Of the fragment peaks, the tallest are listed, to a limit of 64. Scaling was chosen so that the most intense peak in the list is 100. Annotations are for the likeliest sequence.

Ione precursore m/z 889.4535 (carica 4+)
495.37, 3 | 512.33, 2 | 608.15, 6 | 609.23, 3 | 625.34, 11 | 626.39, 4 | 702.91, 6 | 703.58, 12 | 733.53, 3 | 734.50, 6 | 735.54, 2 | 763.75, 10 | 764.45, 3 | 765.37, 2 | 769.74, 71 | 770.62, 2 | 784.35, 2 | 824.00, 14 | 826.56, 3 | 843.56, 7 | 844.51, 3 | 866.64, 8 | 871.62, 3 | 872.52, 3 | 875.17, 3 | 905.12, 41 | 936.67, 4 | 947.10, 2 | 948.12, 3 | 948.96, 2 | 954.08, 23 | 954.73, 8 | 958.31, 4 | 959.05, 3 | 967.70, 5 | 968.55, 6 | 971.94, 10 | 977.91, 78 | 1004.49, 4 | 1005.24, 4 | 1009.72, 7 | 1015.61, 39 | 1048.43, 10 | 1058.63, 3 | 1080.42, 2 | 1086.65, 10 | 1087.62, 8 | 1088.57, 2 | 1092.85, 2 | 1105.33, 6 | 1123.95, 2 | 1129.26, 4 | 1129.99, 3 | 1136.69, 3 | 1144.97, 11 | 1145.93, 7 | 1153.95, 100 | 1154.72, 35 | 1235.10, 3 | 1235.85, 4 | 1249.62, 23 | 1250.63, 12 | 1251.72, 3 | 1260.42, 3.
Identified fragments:
512.33,b6
625.34,b7
626.39,b7 isotope
769.74,y20^3
824.00,y21^3
843.56,b9
844.51,b9 isotope
905.12,y23^3
947.10,y16^2
954.08,y24^3
977.91,y25^3
1015.61,y26^3
1048.43,y18^2 or y27^3
1086.65,b11
1087.62,b11 isotope
1105.33,y19^2
1144.97,y20-18^2 or y20-17^2
1153.95,y20^2
1249.62,b12
1250.63,b12 isotope
Putative peptide: GLGANVIAFDQYPNSDLNDILTYKDSLEDLLK
Chance of being right: 90%
Calculated mass: 3553.7828 Da
Bond coverage: 8 of 31
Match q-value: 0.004
Residues whose order the peaks leave open: G1-V6, D10-Q11, N14-D16, L17-K32

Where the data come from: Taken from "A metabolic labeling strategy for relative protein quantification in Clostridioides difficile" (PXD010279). Taxonomy: Clostridioides difficile 630. The peptides result from digestion with trypsin. Instrument: LTQ Orbitrap Velos; fragmentation: CID. Low-resolution MS/MS; allow 0.5 m/z on fragment masses.